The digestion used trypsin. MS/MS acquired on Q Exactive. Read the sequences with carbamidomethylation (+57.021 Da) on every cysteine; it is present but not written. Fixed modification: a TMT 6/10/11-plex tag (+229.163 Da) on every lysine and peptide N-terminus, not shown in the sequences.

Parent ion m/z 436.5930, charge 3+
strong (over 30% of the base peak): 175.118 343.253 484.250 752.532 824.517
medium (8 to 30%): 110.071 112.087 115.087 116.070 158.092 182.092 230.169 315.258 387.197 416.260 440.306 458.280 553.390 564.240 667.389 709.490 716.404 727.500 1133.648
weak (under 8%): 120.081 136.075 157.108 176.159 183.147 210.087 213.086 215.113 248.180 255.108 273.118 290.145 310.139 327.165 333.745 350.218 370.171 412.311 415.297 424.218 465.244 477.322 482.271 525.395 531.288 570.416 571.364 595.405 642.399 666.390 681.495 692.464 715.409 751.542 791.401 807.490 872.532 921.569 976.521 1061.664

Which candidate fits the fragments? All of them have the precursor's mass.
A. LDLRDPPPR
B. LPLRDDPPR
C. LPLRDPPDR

Option C: LPLRDPPDR.

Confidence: 99%
Interpreted peaks:
112.09,imm(R-NH3)
157.11,y1-H2O
158.09,y1-NH3
175.12,y1
213.09,internal-DP
230.17,whole tag
273.12,y2-NH3
290.15,y2
310.14,internal-DPP
315.26,a1
343.25,b1
370.17,y3-NH3
387.20,y3
412.31,a2
440.31,b2
482.27,internal-PLRD
484.25,y4
525.40,a3
553.39,b3
681.50,a4
692.46,b4-NH3
709.49,b4
807.49,b5-NH3
824.52,b5
921.57,b6
1133.65,b8